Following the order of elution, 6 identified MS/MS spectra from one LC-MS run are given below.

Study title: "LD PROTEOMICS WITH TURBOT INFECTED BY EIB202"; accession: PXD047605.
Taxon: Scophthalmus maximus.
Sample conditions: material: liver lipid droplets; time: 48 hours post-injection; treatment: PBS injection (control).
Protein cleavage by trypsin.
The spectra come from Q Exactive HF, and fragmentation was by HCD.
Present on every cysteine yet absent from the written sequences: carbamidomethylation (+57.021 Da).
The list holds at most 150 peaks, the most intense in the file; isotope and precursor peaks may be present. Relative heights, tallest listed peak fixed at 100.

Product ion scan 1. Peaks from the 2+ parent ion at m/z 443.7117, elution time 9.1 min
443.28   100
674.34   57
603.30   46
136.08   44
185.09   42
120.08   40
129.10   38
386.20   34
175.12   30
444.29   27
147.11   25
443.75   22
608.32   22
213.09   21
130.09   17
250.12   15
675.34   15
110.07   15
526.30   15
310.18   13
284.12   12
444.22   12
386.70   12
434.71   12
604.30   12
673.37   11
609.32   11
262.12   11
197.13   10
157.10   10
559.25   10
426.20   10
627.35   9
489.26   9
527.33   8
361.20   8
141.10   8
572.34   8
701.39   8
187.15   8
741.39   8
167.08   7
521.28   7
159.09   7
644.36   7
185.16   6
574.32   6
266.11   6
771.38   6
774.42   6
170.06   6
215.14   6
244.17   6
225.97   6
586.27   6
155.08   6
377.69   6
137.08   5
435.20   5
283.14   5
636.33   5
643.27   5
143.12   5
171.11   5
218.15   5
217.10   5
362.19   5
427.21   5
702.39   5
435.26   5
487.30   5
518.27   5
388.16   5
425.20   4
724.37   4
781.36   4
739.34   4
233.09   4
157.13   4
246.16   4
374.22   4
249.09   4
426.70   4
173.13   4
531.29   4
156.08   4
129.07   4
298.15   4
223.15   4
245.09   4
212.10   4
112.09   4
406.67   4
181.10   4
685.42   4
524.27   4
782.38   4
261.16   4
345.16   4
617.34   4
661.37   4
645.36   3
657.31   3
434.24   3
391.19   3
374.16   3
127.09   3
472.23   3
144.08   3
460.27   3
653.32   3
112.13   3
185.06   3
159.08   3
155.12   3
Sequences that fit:
1) DPANQWR	very high
Molecular formula: C38H55N13O12
Measured neutral mass: 885.409 Da
Stretches of unproven order: none
Peaks accounted for: 112.09 imm R-17, 159.09 imm W, 175.12 y1, 185.09 a2, 213.09 b2, 266.11 b3-18, 283.14 int PAN, 284.12 b3, 361.20 y2, 386.20 y6^2, 386.70 y6^2+i, 435.20 precursor-17^2, 472.23 y3-17, 489.26 y3, 586.27 y4-17, 603.30 y4, 604.30 y4+i, 657.31 y5-17, 674.34 y5, 675.34 y5+i

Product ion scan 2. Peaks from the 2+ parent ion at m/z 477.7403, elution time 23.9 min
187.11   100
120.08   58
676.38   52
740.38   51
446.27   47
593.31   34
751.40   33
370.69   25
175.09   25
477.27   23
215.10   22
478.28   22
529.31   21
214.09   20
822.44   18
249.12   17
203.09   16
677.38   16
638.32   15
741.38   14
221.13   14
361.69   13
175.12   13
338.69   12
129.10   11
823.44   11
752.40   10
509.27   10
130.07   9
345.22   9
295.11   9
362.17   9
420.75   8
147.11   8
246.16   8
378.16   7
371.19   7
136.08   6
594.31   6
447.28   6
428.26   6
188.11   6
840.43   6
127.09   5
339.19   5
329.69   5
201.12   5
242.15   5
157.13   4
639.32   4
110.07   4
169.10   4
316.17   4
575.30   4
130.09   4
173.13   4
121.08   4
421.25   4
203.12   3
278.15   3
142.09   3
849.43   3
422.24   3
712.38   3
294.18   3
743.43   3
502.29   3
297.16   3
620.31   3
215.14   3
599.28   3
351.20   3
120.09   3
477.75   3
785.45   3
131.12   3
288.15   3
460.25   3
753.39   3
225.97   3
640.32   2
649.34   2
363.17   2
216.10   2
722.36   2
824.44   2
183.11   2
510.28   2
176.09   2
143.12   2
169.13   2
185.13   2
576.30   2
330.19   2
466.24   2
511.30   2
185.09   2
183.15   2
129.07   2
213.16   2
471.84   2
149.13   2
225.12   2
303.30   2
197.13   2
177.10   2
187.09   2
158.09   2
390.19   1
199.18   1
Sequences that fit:
1) DVFM(ox)TVAR	very high
Molecular formula: C41H67N11O13S
Measured neutral mass: 953.466 Da
Stretches of unproven order: D1-V2
Peaks accounted for: 120.08 imm F, 121.08 imm F+i, 158.09 y1-17, 173.13 int TV-28, 175.12 y1, 183.11 int TV-18, 187.11 a2, 188.11 a2+i, 201.12 int TV, 215.10 b2, 216.10 b2+i, 246.16 y2, 288.15 y5-18^2, 295.11 int FM(ox), 297.16 y5^2, 338.69 y6-64^2, 339.19 y6-64^2+i, 345.22 y3, 361.69 y6-18^2, 362.17 b3, 363.17 b3+i, 370.69 y6^2, 371.19 y6^2+i, 428.26 y4-18, 446.27 y4, 447.28 y4+i, 529.31 y5-64, 575.30 y5-18, 576.30 y5-18+i, 593.31 y5, 594.31 y5+i, 676.38 y6-64, 677.38 y6-64+i, 722.36 y6-18, 740.38 y6, 741.38 y6+i
Another precursor seems to contribute: MALESAGFK (2+), giving 147.11 y1, 203.09 b2, 294.18 y2, 316.17 b3, 351.20 y3, 422.24 y4, 509.27 y5, 638.32 y6, 751.40 y7, 822.44 y8

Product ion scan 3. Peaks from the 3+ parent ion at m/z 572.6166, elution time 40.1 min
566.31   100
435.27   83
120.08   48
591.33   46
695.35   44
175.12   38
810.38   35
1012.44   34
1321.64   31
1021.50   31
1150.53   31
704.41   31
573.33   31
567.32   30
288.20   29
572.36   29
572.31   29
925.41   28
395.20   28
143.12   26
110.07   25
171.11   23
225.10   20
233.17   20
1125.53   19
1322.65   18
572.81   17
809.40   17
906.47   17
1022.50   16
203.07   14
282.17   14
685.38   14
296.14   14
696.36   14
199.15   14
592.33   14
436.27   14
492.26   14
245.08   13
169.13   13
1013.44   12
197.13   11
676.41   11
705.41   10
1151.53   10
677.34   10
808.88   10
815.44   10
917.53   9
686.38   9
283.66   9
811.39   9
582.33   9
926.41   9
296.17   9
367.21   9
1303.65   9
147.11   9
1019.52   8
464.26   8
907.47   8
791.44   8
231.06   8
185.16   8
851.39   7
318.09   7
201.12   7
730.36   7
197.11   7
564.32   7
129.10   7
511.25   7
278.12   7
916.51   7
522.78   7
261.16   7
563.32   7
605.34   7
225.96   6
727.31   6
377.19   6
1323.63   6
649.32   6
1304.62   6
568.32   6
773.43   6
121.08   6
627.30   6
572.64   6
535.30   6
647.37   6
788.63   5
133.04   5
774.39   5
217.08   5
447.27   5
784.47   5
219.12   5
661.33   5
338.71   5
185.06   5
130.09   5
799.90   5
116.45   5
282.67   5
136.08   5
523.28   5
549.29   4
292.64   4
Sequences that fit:
1) VASHPVLSDDEMFLR	very high
Molecular formula: C75H118N20O24S
Measured neutral mass: 1714.828 Da
Stretches of unproven order: S3-H4
Peaks accounted for: 110.07 imm H, 120.08 imm F, 121.08 imm F+i, 143.12 a2, 169.13 int PV-28, 171.11 b2, 175.12 y1, 185.06 int SD-18, 197.13 int PV, 201.12 int LS, 203.07 int SD, 217.08 int DE-28, 225.10 int SH, 231.06 int DD, 233.17 int FL-28, 245.08 int DE, 261.16 int FL, 278.12 int ASH-18, 283.66 y4^2, 288.20 y2, 296.14 int ASH, 296.17 b6^2, 318.09 int SDD, 367.21 a4, 377.19 b4-18, 395.20 b4, 435.27 y3, 436.27 y3+i, 464.26 a5, 492.26 b5, 511.25 b10^2, 549.29 y4-17, 566.31 y4, 567.32 y4+i, 568.32 y4+2i, 591.33 b6, 592.33 b6+i, 627.30 int PVLSDD, 661.33 y11^2, 676.41 a7, 677.34 y5-18, 695.35 y5, 696.36 y5+i, 704.41 b7, 705.41 b7+i, 773.43 b8-18, 791.44 b8, 799.90 y14-18^2, 808.88 y14^2, 810.38 y6, 811.39 y6+i, 906.47 b9, 907.47 b9+i, 925.41 y7, 926.41 y7+i, 1012.44 y8, 1013.44 y8+i, 1021.50 b10, 1022.50 b10+i, 1125.53 y9, 1150.53 b11, 1151.53 b11+i, 1303.65 y11-18, 1304.62 y11-17, 1321.64 y11, 1322.65 y11+i

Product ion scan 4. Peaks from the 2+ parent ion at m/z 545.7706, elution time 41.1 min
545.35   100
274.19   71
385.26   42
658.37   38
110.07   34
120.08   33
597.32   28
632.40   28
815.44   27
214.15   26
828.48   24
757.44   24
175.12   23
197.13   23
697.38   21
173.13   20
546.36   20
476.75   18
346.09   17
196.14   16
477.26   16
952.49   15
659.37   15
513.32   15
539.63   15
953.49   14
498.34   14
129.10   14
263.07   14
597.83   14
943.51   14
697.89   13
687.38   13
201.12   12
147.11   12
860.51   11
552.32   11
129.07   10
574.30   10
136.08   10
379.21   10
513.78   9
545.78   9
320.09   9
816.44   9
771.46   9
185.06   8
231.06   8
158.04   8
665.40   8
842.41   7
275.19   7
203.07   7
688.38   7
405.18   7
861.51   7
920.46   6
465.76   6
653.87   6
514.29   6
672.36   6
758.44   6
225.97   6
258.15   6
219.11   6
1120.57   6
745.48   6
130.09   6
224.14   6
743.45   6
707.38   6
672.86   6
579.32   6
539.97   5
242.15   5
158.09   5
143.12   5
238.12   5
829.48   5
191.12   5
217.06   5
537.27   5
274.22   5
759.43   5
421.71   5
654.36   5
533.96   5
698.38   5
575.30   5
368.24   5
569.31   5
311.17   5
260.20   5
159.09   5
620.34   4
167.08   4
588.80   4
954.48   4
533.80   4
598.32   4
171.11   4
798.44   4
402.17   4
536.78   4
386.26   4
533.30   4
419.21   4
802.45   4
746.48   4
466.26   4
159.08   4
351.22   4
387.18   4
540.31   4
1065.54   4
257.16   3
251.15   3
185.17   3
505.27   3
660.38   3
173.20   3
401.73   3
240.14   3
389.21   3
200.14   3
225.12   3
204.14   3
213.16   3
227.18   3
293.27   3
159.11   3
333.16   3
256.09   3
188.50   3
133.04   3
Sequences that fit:
1) M(ox)DGLCIPLR	very high
Molecular formula: C45H79N13O14S2
Measured neutral mass: 1089.527 Da
Stretches of unproven order: P7-L8
Peaks accounted for: 133.04 imm C(cam), 158.09 y1-17, 175.12 y1, 256.09 b3-64, 263.07 b2, 320.09 b3, 385.26 y3, 386.26 y3+i, 498.34 y4, 513.78 precursor-64^2, 537.27 precursor-17^2, 658.37 y5, 659.37 y5+i, 660.38 y5+2i, 771.46 y6, 828.48 y7, 829.48 y7+i, 943.51 y8
Another precursor seems to contribute: QISLGALHQLNADVR (3+), giving 242.15 b2, 274.19 y2, 389.21 y3, 574.30 y5, 687.38 y6, 815.44 y7, 952.49 y8

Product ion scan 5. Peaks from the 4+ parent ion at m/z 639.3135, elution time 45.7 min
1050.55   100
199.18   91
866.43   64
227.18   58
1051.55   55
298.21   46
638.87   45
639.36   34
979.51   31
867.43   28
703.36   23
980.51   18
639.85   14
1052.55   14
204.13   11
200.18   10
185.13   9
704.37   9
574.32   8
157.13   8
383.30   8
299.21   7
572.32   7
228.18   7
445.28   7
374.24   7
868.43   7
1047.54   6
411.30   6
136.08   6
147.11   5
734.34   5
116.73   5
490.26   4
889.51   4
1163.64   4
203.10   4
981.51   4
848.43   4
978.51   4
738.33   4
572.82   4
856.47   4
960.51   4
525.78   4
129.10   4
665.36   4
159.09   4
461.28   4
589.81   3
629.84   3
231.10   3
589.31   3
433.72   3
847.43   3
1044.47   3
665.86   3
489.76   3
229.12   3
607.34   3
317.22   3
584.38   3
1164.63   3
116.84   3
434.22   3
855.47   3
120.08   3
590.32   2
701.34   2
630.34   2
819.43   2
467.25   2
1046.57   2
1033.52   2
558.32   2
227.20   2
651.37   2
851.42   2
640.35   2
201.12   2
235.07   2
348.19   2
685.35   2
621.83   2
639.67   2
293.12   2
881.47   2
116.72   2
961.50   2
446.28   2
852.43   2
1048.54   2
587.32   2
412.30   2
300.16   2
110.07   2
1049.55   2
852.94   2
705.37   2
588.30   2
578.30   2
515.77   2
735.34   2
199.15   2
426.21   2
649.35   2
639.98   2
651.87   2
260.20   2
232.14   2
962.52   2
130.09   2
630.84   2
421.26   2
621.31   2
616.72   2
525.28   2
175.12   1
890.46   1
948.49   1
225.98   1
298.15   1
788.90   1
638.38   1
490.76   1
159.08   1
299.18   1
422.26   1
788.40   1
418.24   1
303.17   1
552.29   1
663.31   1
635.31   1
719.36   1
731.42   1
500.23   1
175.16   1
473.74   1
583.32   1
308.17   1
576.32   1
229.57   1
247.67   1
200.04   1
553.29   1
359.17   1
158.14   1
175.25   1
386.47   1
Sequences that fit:
1) RTPLQHEAPLWMDQLCTGCIK	high
Molecular formula: C110H176N32O32S3
Measured neutral mass: 2553.225 Da
Stretches of unproven order: R1-A8, M12-D13, T17-C19
Peaks accounted for: 110.07 imm H, 129.10 y1-18, 130.09 y1-17, 147.11 y1, 159.09 imm W, 260.20 y2, 426.21 y7^2, 467.25 b8^2, 515.77 b9^2, 572.32 b10^2, 578.30 y5, 665.36 b11^2, 665.86 b11^2+i, 738.33 y6, 788.40 b13^2, 788.90 b13^2+i, 851.42 y7
Another precursor seems to contribute: LIALYEEAGIGK (2+), giving 204.13 y2, 227.18 b2, 298.21 b3, 317.22 y3, 374.24 y4, 411.30 b4, 445.28 y5, 574.32 y6, 703.36 y7, 866.43 y8, 960.51 b9, 979.51 y9, 1050.55 y10

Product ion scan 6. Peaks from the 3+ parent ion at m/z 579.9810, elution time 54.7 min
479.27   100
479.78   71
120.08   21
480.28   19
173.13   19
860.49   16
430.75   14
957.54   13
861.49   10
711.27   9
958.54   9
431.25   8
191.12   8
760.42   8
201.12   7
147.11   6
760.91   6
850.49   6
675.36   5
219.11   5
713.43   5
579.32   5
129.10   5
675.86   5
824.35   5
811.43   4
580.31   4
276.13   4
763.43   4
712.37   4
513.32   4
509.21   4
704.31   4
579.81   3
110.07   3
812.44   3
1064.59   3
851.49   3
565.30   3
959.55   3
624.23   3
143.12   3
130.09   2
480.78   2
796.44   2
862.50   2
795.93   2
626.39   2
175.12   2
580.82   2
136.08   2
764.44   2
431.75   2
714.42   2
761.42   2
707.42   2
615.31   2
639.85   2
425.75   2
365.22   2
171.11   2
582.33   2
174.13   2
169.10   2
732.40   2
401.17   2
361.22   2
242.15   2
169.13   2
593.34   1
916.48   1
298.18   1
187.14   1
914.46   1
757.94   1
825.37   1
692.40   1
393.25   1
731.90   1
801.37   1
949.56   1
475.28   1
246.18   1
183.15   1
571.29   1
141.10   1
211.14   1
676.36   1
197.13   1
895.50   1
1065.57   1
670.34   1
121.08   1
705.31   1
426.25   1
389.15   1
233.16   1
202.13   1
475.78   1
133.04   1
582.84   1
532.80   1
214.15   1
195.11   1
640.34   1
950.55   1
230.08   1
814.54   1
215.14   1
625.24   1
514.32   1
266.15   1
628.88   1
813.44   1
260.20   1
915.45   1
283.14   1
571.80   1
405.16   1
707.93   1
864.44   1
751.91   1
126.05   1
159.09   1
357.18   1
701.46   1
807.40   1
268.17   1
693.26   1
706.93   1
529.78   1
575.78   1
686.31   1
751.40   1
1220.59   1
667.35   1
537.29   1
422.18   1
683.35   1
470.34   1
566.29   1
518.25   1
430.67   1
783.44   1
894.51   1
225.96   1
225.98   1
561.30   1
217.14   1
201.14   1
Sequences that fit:
1) FAGLADVDVHSLPAGLR	very high
Molecular formula: C78H124N22O23
Measured neutral mass: 1736.921 Da
Stretches of unproven order: P13-L16
Peaks accounted for: 110.07 imm H, 120.08 imm F, 121.08 imm F+i, 175.12 y1, 191.12 a2, 219.11 b2, 242.15 int AGL, 276.13 b3, 298.18 int SLP, 357.18 int GLAD, 401.17 int ADVD, 425.75 y8^2, 426.25 y8^2+i, 475.28 y9^2, 475.78 y9^2+i, 513.32 y5, 514.32 y5+i, 532.80 y10^2, 582.33 y11^2, 626.39 y6, 639.85 y12^2, 640.34 y12^2+i, 675.36 y13^2, 675.86 y13^2+i, 713.43 y7, 731.90 y14^2, 751.40 y15-18^2, 751.91 y15-17^2, 760.42 y15^2, 760.91 y15^2+i, 761.42 y15^2+2i, 795.93 y16^2, 796.44 y16^2+i, 850.49 y8, 949.56 y9, 1064.59 y10